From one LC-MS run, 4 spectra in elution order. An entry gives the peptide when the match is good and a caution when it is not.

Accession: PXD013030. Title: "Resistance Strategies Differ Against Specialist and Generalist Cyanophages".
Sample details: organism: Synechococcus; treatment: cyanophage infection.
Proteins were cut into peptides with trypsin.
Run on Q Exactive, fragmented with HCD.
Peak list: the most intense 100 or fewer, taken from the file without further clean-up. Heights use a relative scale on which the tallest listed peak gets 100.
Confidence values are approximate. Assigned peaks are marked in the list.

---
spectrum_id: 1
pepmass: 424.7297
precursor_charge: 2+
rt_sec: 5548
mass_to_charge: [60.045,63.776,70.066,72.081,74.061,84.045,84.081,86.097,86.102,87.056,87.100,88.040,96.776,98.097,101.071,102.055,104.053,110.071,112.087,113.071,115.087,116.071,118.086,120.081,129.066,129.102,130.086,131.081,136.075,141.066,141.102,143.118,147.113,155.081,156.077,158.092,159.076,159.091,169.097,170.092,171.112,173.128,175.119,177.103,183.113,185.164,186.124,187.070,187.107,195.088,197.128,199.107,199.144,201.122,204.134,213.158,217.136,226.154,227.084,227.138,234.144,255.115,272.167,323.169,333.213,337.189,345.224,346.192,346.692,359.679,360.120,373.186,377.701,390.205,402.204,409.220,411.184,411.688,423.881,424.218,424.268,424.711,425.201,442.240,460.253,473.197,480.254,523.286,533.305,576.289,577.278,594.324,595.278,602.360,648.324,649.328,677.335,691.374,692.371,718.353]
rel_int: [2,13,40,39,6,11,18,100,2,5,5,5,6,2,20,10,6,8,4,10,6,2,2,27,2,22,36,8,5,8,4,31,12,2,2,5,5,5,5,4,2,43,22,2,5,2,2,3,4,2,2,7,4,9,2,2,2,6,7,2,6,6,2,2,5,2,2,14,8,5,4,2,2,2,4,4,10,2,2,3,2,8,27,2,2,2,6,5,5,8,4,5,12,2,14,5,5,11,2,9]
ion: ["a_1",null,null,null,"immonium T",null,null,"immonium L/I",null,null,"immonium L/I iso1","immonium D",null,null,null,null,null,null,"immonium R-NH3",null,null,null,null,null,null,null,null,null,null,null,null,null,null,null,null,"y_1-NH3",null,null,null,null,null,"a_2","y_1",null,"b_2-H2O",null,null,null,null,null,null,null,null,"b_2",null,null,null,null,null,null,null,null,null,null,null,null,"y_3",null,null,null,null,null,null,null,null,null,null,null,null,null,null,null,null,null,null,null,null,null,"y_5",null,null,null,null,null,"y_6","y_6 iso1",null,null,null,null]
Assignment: SIDTSGIR
Posterior probability: 25%

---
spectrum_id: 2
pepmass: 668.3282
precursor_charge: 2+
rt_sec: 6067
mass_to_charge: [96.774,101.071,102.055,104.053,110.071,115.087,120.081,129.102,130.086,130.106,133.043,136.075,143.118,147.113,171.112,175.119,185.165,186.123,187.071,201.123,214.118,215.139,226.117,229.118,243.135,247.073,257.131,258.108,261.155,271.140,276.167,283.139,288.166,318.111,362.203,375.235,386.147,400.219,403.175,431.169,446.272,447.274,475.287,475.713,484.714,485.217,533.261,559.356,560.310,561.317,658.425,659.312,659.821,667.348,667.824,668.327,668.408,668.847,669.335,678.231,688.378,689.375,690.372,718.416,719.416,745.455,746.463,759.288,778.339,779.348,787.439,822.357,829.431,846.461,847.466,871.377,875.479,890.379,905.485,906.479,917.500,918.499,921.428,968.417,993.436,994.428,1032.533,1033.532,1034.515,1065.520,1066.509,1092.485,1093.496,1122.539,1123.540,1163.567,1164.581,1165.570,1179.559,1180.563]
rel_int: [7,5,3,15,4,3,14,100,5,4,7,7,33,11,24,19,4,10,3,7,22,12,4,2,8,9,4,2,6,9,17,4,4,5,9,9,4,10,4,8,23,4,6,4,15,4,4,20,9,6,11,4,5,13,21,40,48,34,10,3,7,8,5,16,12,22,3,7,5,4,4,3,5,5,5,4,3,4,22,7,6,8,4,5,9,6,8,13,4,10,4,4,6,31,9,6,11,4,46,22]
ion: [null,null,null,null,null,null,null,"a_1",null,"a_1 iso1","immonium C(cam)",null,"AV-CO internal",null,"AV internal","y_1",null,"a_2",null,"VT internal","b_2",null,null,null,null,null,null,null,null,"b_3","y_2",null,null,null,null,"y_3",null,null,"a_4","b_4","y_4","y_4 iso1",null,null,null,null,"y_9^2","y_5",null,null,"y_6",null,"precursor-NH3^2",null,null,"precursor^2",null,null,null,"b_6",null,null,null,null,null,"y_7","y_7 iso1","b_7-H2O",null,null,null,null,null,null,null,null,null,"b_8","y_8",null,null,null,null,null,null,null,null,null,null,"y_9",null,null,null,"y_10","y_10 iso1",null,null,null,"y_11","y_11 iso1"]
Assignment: (+57.02)-VGGC(+57.02)C(+57.02)SVIAVTR
Posterior probability: 85%

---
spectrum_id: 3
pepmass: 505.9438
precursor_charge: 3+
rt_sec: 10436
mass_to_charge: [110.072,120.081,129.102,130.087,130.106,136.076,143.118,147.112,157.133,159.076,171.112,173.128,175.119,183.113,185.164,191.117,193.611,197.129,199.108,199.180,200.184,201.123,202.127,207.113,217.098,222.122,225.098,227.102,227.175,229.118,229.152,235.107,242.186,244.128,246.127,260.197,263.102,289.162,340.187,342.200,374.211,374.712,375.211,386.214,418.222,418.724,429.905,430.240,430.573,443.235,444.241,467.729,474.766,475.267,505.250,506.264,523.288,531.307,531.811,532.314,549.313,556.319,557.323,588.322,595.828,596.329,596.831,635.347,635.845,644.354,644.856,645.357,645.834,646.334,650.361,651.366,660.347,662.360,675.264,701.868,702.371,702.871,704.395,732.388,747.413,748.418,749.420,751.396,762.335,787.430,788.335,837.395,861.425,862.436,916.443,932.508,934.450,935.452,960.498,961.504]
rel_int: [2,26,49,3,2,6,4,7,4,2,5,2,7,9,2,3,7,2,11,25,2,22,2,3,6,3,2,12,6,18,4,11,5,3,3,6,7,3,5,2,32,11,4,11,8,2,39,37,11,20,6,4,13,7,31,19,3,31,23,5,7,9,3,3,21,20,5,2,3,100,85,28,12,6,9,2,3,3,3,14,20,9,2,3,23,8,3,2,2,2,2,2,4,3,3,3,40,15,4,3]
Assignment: unknown

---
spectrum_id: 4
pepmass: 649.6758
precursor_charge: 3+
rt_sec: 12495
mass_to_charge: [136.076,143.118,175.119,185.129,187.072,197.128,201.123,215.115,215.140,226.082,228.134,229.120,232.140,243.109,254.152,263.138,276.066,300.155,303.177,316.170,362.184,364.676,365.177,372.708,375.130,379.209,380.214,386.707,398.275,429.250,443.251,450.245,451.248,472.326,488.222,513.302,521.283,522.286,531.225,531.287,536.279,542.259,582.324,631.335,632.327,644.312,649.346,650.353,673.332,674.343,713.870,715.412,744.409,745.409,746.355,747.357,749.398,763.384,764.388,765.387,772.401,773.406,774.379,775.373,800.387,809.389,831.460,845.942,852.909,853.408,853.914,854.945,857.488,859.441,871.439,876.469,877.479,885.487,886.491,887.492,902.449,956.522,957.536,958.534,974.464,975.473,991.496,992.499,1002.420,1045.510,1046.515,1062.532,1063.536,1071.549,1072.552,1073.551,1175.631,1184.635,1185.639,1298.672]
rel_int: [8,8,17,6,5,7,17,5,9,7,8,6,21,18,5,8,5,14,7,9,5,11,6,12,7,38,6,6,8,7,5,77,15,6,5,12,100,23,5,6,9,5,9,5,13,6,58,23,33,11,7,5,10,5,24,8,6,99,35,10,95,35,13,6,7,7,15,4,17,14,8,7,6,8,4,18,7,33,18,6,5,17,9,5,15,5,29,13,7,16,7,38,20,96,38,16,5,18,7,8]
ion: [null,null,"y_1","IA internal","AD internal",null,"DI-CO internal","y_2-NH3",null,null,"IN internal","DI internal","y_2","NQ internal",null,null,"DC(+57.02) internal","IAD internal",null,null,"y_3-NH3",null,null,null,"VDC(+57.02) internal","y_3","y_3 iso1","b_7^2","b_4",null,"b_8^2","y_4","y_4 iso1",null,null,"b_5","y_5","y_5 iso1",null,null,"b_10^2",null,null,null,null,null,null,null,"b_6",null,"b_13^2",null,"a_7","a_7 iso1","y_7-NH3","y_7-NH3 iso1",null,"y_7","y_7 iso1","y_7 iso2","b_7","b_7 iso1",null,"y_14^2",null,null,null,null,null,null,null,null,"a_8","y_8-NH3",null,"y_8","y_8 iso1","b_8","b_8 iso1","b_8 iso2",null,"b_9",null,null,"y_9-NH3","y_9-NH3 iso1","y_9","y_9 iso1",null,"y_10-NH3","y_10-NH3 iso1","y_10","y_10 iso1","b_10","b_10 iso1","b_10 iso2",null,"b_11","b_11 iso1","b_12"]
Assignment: KLGVDC(+57.02)VIADINQAAFGR
Posterior probability: 99%